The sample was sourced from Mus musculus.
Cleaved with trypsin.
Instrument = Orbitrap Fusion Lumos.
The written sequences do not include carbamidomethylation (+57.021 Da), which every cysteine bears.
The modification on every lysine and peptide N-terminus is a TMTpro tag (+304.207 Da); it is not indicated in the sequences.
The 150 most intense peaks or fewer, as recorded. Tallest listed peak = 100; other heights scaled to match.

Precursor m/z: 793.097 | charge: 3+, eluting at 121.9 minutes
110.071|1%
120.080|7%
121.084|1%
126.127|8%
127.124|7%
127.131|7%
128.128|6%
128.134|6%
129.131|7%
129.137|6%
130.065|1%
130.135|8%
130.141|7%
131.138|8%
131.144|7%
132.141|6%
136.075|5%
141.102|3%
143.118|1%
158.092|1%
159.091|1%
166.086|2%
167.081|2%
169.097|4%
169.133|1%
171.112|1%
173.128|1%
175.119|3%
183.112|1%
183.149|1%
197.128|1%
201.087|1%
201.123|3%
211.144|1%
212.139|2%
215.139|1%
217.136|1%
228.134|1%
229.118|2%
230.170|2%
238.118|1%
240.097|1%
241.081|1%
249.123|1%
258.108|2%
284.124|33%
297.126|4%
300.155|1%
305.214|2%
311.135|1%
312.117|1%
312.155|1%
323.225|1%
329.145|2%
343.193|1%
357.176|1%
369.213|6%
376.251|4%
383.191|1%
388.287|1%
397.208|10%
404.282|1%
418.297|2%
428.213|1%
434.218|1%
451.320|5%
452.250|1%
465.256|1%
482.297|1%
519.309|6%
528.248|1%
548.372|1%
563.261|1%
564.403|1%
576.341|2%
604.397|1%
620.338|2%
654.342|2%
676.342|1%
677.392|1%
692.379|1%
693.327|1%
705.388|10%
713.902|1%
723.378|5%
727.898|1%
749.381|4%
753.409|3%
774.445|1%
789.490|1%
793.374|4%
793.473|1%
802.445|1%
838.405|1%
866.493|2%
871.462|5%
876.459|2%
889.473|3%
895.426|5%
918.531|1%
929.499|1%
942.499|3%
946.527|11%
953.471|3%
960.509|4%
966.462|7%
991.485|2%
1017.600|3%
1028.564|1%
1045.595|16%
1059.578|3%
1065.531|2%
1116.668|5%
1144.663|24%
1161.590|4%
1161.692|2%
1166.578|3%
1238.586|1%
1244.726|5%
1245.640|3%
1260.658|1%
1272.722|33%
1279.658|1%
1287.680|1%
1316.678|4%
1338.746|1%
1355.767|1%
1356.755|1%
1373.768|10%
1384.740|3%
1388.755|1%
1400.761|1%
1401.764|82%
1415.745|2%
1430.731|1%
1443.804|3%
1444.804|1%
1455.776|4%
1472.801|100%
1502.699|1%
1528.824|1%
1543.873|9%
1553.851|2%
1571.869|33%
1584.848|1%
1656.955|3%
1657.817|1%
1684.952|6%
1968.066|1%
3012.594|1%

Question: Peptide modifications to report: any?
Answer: None to report.

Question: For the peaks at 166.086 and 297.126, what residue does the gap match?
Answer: The residue matching the gap of 131.040 is methionine (M), residue mass 131.040.

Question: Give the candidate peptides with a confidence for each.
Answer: RDQLEVVQEAVLPADIMF
Estimated confidence: very high

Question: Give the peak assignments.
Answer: [(1472.801, "b10"), (1401.764, "b9"), (1272.722, "b8"), (1571.869, "b11"), (284.124, "internal-PAD"), (1144.663, "b7"), (1045.595, "b6"), (946.527, "b5"), (1373.768, "a9"), (397.208, "internal-LPAD"), (1543.873, "a11"), (131.138, "reporter ion"), (126.127, "reporter ion"), (130.135, "reporter ion"), (127.124, "reporter ion"), (120.080, "imm. F"), (131.144, "reporter ion"), (129.131, "reporter ion"), (130.141, "reporter ion"), (127.131, "reporter ion"), (128.134, "reporter ion"), (1684.952, "b12"), (129.137, "reporter ion"), (128.128, "reporter ion"), (132.141, "reporter ion"), (1116.668, "a7"), (1244.726, "a8"), (297.126, "y2"), (169.097, "internal-PA"), (1455.776, "b10-NH3"), (1656.955, "a12"), (1017.600, "a6"), (141.102, "internal-PA-CO"), (201.123, "internal-EV-CO"), (1384.740, "b9-NH3"), (258.108, "internal-QE"), (305.214, "cleaved tag"), (166.086, "y1"), (329.145, "internal-QEA"), (229.118, "internal-EV"), (576.341, "b2"), (1553.851, "b11-H2O"), (1444.804, "a10"), (183.149, "internal-LP-CO"), (1028.564, "b6-NH3"), (727.898, "b10-H2O(2+)"), (918.531, "a5"), (693.327, "y6"), (228.134, "internal-VQ"), (211.144, "internal-LP"), (929.499, "b5-NH3"), (528.248, "internal-PADIM"), (1968.066, "b15"), (171.112, "internal-AV"), (428.213, "internal-VQEA"), (143.118, "internal-AV-CO"), (357.176, "internal-DQL"), (121.084, "imm. F iso1"), (300.155, "internal-EAV"), (465.256, "b5-NH3(2+)"), (201.087, "internal-EA"), (311.135, "internal-QEA-H2O"), (240.097, "internal-QE-H2O"), (692.379, "b9-H2O(2+)")]